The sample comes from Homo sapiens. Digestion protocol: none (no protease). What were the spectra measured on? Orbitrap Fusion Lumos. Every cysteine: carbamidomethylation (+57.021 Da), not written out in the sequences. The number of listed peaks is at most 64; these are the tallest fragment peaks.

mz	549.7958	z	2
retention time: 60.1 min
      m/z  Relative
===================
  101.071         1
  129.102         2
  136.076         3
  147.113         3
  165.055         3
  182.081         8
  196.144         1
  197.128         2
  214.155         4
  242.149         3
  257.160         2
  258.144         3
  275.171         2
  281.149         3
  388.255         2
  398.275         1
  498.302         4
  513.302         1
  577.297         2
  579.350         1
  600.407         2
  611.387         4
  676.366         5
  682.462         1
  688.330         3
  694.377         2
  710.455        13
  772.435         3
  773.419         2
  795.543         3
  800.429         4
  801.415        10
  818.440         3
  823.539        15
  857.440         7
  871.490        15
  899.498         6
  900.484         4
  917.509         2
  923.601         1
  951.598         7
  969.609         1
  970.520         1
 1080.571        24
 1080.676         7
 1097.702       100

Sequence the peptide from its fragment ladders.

The uncharged mass of the precursor at m/z 549.7958 (2+) is 1097.577 Da.

The y series is read from the C-terminus and starts from water plus a proton (19.018):
y1 182.081: +163.063 = Y
y2 281.149: +99.068 = V
y? 579.350: +298.201 = an unread stretch
y? 694.377: +115.027 = D
y? 857.440: +163.063 = Y
y? 970.520: +113.080 = L/I
MH+ - last y ion: 128.06 = Q

b ladder, starting at 1.007 for a proton, read from the N-terminus:
b2 242.149: +241.142 = maybe L/I + Q; order not shown
b? 818.440: +576.291 = an unread stretch
b? 917.509: +99.069 = V
Last b ion to MH+ minus water: 163.06 = Y

That gives QLYD[298.201 Da]VY; these steps do not settle the rest. Each L may be isoleucine.

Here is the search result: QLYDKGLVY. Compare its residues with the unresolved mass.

298.201: KGL, 298.200 by calculation
The whole peptide comes to 1097.576 Da, against 1097.577 measured.

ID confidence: firm
Annotated peaks:
m/z 182.081: y1
m/z 281.149: y2
m/z 579.350: y5
m/z 694.377: y6
m/z 857.440: y7
m/z 970.520: y8
m/z 242.149: b2
m/z 818.440: b7
m/z 917.509: b8
m/z 676.366: y6-H2O
m/z 688.330: b6-NH3
m/z 800.429: b7-H2O
m/z 801.415: b7-NH3
m/z 899.498: b8-H2O
m/z 900.484: b8-NH3
m/z 101.071: a1
m/z 214.155: a2
m/z 398.275: int KGLV
m/z 136.076: imm Y